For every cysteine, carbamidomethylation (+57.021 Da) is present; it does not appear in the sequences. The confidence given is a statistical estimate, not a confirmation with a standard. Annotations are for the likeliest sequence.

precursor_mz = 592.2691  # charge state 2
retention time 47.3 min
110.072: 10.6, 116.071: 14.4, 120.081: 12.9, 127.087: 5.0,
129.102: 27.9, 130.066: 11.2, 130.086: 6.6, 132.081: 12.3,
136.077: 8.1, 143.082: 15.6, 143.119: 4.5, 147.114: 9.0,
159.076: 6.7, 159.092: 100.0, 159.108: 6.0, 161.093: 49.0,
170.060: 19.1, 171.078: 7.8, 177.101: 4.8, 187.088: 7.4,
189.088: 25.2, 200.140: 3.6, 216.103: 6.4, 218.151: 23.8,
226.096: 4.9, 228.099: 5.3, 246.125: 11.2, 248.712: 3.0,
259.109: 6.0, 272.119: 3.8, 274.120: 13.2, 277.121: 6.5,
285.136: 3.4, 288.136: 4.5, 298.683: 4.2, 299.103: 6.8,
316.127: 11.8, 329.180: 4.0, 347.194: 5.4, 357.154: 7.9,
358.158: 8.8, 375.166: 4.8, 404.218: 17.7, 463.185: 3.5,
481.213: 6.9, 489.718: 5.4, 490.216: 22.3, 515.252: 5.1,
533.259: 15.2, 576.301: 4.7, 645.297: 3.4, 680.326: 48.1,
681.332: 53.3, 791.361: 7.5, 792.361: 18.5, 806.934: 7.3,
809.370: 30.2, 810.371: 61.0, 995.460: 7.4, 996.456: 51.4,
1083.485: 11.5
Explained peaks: 147.114 y1; 218.151 y2; 347.194 y3; 404.218 y4; 533.259 y5; 680.326 y6; 809.370 y7; 995.460 y8; 189.088 b2; 375.166 b3; 129.102 y1-H2O; 130.086 y1-NH3; 200.140 y2-H2O; 329.180 y3-H2O; 515.252 y5-H2O; 791.361 y7-H2O; 792.361 y7-NH3; 489.718 y8-NH3(2+); 171.078 b2-H2O; 357.154 b3-H2O; 161.093 a2; 246.125 int. SW-CO; 259.109 int. EF-H2O; 274.120 int. SW; 277.121 int. EF; 463.185 int. EFEG; 120.081 immonium F; 159.092 immonium W
Likeliest peptide: TSWEFEGEAK
Certainty: 99%
Modifications: none
Chemical formula: C53H74N12O19
Theoretical neutral mass: 1182.5193 Da
Precursor mass error: +3.7 ppm
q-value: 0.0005

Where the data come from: Species listed for the study: Anolis carolinensis and Pogona vitticeps. Sample conditions: material: back skin. Proteins were subjected to digestion with trypsin. Which instrument and fragmentation? Orbitrap Exploris 480 and HCD.